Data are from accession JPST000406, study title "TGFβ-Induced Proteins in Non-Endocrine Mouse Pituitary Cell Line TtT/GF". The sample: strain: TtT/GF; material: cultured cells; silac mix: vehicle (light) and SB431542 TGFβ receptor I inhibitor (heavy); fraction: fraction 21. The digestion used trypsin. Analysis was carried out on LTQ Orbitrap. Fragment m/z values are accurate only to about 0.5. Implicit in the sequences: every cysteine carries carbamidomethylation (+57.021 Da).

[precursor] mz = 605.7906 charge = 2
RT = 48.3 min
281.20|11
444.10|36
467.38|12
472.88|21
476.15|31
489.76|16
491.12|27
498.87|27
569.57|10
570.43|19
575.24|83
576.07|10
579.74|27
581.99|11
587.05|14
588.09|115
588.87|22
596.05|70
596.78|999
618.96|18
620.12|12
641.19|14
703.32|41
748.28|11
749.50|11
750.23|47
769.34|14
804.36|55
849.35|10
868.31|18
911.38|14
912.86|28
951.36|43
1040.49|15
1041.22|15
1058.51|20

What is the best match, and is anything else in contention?
QMFTQMYQK(+6) 99%

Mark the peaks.
y3 at 444.10, y4 at 575.24, y5 at 703.32, y6 at 804.36, y7 at 951.36, y7 2+ at 476.15, b8 at 1058.51, b4-NH3 at 491.12, b6-NH3 at 750.23, precursor-H2O 2+ at 596.78, y4 isotope at 576.07

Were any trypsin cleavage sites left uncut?
Missed sites: 0.

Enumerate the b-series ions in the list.
b8.

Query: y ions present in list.
y3, y4, y5, y6 and y7.